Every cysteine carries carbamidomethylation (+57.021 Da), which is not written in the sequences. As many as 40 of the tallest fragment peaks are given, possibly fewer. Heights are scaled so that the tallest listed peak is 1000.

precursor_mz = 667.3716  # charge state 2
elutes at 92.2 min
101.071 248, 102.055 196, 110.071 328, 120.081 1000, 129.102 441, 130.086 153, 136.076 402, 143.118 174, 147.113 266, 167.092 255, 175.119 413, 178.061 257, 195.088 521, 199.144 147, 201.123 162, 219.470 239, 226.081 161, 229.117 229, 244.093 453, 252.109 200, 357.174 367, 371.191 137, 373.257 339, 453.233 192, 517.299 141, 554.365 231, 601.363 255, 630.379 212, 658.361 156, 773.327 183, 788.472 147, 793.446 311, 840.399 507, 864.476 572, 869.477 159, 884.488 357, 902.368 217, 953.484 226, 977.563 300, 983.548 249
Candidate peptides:
1. QDLLAYLEQIK, high
Mods: none; Formula: C61H100N14O19; Mass error: -0.2 ppm; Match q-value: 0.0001; Source protein: Catenin alpha-3 (CTNNA3, Q9UI47); Order not fixed by the main ion series: Q1-D2, E8-I10
Labelled peaks: 864.476 (y7), 244.093 (b2), 129.102 (y1-H2O), 136.076 (Y immonium), 357.174 (b3), 793.446 (y6), 977.563 (y8), 147.113 (y1), 101.071 (a1), 630.379 (y5), 102.055 (E immonium), 453.233 (b4-NH3), 226.081 (b2-H2O), 658.361 (precursor-H2O²⁺), 130.086 (y1-NH3), 517.299 (y4), 371.191 (internal LEQ)

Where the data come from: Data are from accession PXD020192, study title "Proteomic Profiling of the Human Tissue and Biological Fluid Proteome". The biological source of the sample is Homo sapiens. Conditions of this sample: material: medulla oblongata; clinical group: normal. The protein sample was treated with trypsin for digestion. For these measurements the instrument was Q Exactive HF and fragmentation was done by HCD.